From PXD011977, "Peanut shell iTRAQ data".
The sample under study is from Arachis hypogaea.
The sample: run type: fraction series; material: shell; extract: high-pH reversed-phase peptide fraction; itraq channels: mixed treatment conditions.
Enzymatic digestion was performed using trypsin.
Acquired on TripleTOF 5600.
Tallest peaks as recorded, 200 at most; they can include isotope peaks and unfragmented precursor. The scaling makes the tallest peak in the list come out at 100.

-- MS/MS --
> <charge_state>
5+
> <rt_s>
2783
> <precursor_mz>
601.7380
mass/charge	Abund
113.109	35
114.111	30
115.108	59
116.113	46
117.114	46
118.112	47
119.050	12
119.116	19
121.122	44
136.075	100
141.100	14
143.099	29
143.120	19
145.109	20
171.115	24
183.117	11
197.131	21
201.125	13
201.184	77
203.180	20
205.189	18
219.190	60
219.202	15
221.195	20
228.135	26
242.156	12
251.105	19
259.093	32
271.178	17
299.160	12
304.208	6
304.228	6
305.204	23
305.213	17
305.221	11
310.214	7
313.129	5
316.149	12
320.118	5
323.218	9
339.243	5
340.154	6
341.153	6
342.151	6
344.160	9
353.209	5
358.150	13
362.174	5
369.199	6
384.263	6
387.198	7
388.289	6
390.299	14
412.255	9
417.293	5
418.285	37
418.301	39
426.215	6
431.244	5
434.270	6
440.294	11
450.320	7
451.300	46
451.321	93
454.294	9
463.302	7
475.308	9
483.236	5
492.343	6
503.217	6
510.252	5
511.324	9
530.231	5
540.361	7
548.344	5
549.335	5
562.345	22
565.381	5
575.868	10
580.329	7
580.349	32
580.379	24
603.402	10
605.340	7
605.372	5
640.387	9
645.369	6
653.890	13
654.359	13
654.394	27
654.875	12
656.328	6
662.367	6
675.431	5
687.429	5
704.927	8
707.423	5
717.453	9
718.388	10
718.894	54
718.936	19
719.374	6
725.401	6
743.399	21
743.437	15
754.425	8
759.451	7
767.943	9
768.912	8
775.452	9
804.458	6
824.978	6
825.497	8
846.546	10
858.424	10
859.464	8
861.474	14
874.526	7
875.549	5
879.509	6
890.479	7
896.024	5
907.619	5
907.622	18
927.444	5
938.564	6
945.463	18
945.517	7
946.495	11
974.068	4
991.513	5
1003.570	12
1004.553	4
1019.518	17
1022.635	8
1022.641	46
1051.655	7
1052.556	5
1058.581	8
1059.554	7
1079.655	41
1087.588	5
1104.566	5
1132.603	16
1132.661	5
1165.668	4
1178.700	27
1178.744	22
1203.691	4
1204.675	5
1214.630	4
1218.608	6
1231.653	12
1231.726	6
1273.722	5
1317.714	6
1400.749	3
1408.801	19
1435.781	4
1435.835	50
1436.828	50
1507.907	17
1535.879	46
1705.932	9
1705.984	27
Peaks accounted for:
  136.08 immonium Y
  451.32 y1
  115.11 reporter
  1436.83 b8
  118.11 reporter
  116.11 reporter
  117.11 reporter
  1022.64 b4
  1535.88 b9
  121.12 reporter
  1079.66 b5
  418.30 b1
  113.11 reporter
  114.11 reporter
  654.39 b7^2
  1705.98 b11
  228.14 GLG internal
  1178.74 b6
  562.35 y2-18
  119.12 reporter
  907.62 b3
  305.21 cleaved tag
  1507.91 a9
  743.44 y3
  390.30 a1
  1058.58 y6
  759.45 b9-18^2
  938.56 b13^2
  824.98 b10^2
  1204.68 b18-17^2
  974.07 b14^2
Possible peptides:
1. [iTRAQ8plex]-LGK[iTRAQ8plex]N[Deamidated]GVEEVLGLGALSDYEK[iTRAQ8plex] (confident, 98%)
Cleavages seen: 14 of 19
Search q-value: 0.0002
Neutral mass: 3003.654 Da